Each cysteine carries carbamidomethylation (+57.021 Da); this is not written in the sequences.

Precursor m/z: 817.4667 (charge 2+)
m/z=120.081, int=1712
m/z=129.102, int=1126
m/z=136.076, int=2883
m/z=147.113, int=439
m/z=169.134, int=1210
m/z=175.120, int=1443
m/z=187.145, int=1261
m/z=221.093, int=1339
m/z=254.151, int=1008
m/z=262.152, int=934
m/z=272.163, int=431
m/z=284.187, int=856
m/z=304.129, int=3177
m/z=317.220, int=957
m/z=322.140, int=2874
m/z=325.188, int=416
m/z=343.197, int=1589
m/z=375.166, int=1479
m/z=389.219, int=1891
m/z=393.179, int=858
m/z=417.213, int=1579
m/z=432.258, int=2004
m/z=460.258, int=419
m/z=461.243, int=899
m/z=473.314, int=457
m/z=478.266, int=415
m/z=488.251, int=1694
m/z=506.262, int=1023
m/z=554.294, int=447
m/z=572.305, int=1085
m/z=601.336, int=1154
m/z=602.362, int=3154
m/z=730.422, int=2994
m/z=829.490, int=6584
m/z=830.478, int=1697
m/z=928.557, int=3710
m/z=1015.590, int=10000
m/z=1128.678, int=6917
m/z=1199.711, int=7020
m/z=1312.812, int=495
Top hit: YGTIALSVVQGIGISR (confident, 99%)
PTMs: none; Formula: C73H124N20O22; Monoisotopic mass: 1632.9199 Da; Bonds covered: 12 of 15; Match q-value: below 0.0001; Protein: Protein translocase subunit SecY (secY, Q1D755); Protein positions: 120-135; Organism: Myxococcus xanthus; Precursor neutral mass: 1632.919 Da; Residues the ladder does not order: Y1-G2, G11-I12, G13-I14
Matched peaks:
1015.590: y10+
1199.711: y12+
1128.678: y11+
829.490: y8+
928.557: y9+
304.129: b3-H2O+
602.362: y6+
730.422: y7+
136.076: imm. Y
322.140: b3+
432.258: y4+
488.251: b5-H2O+
343.197: GTIA internal
417.213: b4-H2O+
175.120: y1+
221.093: b2+
601.336: b6-H2O+
506.262: b5+
254.151: GTI-H2O internal
262.152: y2+
1312.812: y13+
272.163: GTI internal
478.266: a5+

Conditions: Sample source (organism): Myxococcus xanthus DK 1622. Conditions of this sample: strain: DK1622 derivative. The digesting enzyme was trypsin. Instrument | Q Exactive.